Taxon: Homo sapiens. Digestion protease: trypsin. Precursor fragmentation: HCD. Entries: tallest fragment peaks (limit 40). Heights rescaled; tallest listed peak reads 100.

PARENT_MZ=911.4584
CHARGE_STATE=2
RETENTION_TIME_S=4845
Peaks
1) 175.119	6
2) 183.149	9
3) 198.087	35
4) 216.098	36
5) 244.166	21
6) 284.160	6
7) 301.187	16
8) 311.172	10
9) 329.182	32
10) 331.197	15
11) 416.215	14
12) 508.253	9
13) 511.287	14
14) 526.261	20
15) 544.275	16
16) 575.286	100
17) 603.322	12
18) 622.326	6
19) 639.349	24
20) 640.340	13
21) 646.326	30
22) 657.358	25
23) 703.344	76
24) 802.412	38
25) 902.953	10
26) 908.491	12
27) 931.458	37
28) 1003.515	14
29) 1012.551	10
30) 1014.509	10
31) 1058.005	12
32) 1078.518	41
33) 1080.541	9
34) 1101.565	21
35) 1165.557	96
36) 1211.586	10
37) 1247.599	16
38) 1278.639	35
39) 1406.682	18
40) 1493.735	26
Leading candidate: GSALSQLSFEVGAPM[+15.9949]SPK
Assignment confidence: near certain
Modified residues: oxidation on M15; Formula: C79H128N20O27S; Explained intensity: 82%; Protein: Zinc finger protein 462 (ZNF462, Q96JM2); Species: Homo sapiens; Measured neutral mass: 1820.902 Da; Order not shown by the fragments: G1-A3, P14-M15, P17-K18
Marked peaks: 198.087 b3-H2O | 216.098 b3 | 244.166 y2 | 301.187 a4 | 311.172 b4-H2O | 329.182 b4 | 331.197 y3 | 416.215 b5 | 511.287 y5-CH4SO | 526.261 b6-H2O | 544.275 b6 | 575.286 y5 | 639.349 b7-H2O | 646.326 y6 | 657.358 b7 | 703.344 y7 | 802.412 y8 | 902.953 p-NH3^2 | 931.458 y9 | 1078.518 y10 | 1101.565 b11-H2O | 1165.557 y11 | 1278.639 y12 | 1493.735 y14